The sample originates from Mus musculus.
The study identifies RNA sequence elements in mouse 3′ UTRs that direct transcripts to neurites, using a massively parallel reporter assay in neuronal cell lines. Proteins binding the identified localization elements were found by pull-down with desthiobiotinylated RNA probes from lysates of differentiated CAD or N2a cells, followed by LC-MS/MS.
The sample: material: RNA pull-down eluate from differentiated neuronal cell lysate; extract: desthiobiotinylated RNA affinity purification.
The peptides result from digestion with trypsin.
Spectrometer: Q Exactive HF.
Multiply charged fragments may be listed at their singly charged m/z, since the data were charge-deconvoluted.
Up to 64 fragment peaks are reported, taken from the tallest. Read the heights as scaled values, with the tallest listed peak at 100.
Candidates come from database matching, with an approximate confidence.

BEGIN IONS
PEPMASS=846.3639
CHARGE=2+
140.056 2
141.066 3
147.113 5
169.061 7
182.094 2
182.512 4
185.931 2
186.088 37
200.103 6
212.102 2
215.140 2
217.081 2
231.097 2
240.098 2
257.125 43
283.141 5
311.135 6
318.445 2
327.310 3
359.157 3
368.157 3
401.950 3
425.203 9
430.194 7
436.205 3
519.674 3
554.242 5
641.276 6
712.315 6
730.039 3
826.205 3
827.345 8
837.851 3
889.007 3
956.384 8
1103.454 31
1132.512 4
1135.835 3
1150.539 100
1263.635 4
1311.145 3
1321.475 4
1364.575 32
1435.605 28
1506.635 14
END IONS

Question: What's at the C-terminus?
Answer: K = lysine.

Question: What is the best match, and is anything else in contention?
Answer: GQAAGGFFEDASEYDK
Match confidence: confident, 99%
Close rivals: none

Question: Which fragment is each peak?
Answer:
y1+	147.11
b2-NH3+	169.06
b2+	186.09
int QA	200.10
int SE	217.08
b3-NH3+	240.10
b3+	257.13
b4-NH3+	311.14
b5-NH3+	368.16
y3+	425.20
y4+	554.24
y5+	641.28
y6+	712.32
y7+	827.35
parent-NH3++	837.85
y8+	956.38
y9+	1103.45
y12+	1364.58
y13+	1435.61
y14+	1506.64

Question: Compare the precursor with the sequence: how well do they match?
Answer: The theoretical m/z is 846.3628, which gives an error of +1.3 ppm.